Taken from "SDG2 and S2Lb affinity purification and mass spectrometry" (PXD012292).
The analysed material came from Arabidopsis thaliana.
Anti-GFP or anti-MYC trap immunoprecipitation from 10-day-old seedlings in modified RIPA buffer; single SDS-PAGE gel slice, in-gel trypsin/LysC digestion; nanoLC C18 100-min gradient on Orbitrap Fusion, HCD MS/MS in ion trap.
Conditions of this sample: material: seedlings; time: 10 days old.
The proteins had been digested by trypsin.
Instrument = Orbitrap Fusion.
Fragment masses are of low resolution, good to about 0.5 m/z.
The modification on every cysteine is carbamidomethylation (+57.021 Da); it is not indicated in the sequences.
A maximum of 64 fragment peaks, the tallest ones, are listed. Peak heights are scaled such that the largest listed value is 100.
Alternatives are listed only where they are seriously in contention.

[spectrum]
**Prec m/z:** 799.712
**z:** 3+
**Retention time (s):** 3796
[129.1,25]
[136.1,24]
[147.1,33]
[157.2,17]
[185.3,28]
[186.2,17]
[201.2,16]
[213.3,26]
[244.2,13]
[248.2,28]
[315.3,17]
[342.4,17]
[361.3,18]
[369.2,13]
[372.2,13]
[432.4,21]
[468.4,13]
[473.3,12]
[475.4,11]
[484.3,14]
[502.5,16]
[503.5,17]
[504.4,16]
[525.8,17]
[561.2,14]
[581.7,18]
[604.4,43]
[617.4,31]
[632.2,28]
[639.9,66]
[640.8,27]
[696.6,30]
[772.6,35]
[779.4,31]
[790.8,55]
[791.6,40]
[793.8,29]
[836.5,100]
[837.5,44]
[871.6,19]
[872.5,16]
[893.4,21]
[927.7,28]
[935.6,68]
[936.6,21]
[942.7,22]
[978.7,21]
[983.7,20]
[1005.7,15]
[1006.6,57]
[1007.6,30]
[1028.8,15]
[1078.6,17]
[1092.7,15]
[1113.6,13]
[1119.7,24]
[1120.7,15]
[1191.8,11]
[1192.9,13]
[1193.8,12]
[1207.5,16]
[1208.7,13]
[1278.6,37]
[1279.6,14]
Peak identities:
y1	147.1
y2	248.2
y3	361.3
y4	432.4
y5	503.5
y7	779.4
y8	836.5
y9	935.6
y9²⁺	468.4
y10	1006.6
y11	1119.7
b7	893.4
b9	1078.6
b10	1207.5
b10²⁺	604.4
b11	1278.6
b11²⁺	639.9
b12²⁺	696.6
b18²⁺	983.7
y1-H2O	129.1
b4-H2O	484.3
b14-H2O²⁺	772.6
prec-H2O³⁺	793.8
immonium Y	136.1
y8 isotope	837.5
y9 isotope	936.6
y10 isotope	1007.6
y11 isotope	1120.7
b10 isotope	1208.7
b11 isotope	1279.6
Peptide candidates:
1) GFCHLYDGQEALAVGM[+15.9949]EAAITK: 0.99
Modified residues: oxidation on M16
Theoretical neutral mass: 2396.1141 Da
Explained intensity: 58%
Bonds covered: 13 of 21
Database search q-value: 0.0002
Order taken from the database: G1-D7, G8-Q9, M16-E17